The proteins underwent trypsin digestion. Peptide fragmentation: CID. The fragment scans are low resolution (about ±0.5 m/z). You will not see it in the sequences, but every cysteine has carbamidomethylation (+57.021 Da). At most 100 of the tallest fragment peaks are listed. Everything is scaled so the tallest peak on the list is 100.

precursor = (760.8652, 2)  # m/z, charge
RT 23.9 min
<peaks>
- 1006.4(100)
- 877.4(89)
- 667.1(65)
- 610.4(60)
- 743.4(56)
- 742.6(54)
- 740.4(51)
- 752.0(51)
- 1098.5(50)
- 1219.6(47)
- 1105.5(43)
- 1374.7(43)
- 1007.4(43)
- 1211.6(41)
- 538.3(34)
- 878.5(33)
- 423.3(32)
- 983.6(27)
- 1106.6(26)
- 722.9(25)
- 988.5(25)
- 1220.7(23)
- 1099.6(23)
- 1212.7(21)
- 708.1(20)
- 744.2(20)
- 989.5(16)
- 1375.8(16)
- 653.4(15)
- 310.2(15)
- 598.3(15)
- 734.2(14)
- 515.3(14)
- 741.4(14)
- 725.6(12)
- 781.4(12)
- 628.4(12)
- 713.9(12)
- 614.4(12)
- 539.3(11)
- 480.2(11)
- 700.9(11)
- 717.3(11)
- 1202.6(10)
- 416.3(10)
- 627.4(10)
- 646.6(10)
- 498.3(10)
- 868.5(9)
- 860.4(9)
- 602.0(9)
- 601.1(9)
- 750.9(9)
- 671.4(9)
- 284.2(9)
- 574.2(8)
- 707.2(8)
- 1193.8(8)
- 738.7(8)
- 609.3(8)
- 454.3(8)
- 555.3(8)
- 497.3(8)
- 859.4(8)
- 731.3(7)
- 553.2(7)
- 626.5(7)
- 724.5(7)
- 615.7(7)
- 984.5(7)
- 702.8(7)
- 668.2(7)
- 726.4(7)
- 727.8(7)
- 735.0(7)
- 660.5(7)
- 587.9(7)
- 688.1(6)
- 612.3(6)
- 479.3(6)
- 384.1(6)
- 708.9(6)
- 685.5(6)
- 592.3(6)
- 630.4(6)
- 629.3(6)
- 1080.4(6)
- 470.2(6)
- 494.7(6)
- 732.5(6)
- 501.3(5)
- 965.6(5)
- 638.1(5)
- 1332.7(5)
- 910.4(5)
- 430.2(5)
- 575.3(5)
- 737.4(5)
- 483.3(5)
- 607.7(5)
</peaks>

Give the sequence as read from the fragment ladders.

Precursor m/z = 760.8652, charge = 2+, neutral mass = 1519.716 Da.

The y ions, taken from the C-terminus, build up from water plus a proton (19.018):
y2 310.2: +291.2 = a gap that fits C(+57.02) + M, or K/Q + Y (order open)
y3 423.3: +113.1 = L/I
y4 538.3: +115.0 = D
y5 653.4: +115.1 = D
y6 740.4: +87.0 = S
y7 877.4: +137.0 = H
y8 1006.4: +129.0 = E
y9 1105.5: +99.1 = V
y10 1219.6: +114.1 = N
y11 1332.7: +113.1 = L/I
Gap between the last y ion and the whole peptide (MH+): 188.0 = a gap that fits G + M, or S + T (order open)

b series (read from the N-terminus; start 1.007, a proton):
b? 416.3: +415.3 = an unread stretch
b? 515.3: +99.0 = V
b? 781.4: +266.1 = a gap that fits E + H (order open)
b? 868.5: +87.1 = S
b? 983.6: +115.1 = D
b? 1098.5: +114.9 = D
b? 1211.6: +113.1 = L/I
b? 1374.7: +163.1 = Y
Subtract the last b ion from the whole peptide (MH+, less water): 128.0 = K/Q

Result: <188.0>LNVEHSDDLY(K/Q), incomplete where a mass is shown. Read L as L or I.

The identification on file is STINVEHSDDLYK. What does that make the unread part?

The gap of 188.0 is ST, calculated 188.080.
The whole peptide comes to 1519.715 Da, against 1519.716 measured.

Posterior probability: 0.99
Peaks accounted for:
ion	m/z
b3-H2O	284.2
y2	310.2
b4	416.3
y3	423.3
b5-H2O	497.3
b5-NH3	498.3
b5	515.3
y4	538.3
y4 isotope	539.3
y10^2	610.4
b6-NH3	627.4
y5	653.4
y11^2	667.1
y12^2	717.3
y6	740.4
y6 isotope	741.4
precursor-H2O^2	752.0
b7	781.4
y7-H2O	859.4
y7-NH3	860.4
b8	868.5
y7	877.4
y7 isotope	878.5
b9-H2O	965.6
b9	983.6
b9 isotope	984.5
y8-H2O	988.5
y8	1006.4
y8 isotope	1007.4
b10-H2O	1080.4
b10	1098.5
b10 isotope	1099.6
y9	1105.5
y9 isotope	1106.6
y10-NH3	1202.6
b11	1211.6
b11 isotope	1212.7
y10	1219.6
y10 isotope	1220.7
y11	1332.7
b12	1374.7
b12 isotope	1375.8